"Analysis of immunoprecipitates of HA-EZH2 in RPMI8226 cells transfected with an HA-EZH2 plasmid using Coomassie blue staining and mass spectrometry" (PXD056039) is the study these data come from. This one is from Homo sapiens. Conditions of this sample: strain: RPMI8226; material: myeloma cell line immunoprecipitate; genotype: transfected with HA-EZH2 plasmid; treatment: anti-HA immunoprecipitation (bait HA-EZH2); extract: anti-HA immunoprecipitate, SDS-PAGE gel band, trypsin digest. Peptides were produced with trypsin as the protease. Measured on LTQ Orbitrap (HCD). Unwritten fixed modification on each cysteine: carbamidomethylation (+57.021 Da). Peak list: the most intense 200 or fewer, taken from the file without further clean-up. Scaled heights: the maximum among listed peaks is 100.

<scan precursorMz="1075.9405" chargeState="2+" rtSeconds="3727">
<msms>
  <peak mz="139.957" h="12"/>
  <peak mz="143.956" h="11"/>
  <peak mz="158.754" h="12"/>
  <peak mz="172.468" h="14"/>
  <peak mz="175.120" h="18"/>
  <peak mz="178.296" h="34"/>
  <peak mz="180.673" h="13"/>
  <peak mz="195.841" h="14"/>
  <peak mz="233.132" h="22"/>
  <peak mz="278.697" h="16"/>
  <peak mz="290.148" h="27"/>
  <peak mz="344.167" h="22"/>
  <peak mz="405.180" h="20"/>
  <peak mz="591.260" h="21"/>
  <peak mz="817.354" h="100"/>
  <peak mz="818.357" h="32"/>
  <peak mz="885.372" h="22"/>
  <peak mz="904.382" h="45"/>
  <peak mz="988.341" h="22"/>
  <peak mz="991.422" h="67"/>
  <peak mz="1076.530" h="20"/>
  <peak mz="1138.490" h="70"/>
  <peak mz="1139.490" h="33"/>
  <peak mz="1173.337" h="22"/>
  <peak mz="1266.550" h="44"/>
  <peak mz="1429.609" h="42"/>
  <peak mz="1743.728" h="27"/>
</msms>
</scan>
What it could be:
* M[+15.9949]IM[+15.9949]EGQYQFSSPEWDDR (prob. 0.99)
Calculated mass: 2149.8721 Da | Backbone bonds with an ion: 11 of 16 | Protein: Phosphorylase b kinase gamma catalytic chain, liver/testis isoform (PHKG2, P15735) | Organism: Homo sapiens
Ions assigned: 175.120 is y1; 233.132 is a2; 290.148 is y2; 344.167 is b3-CH4SO; 405.180 is y3; 591.260 is y4; 817.354 is y6; 818.357 is y6 13C; 904.382 is y7; 991.422 is y8; 1138.490 is y9; 1139.490 is y9 13C; 1266.550 is y10; 1429.609 is y11; 1743.728 is y14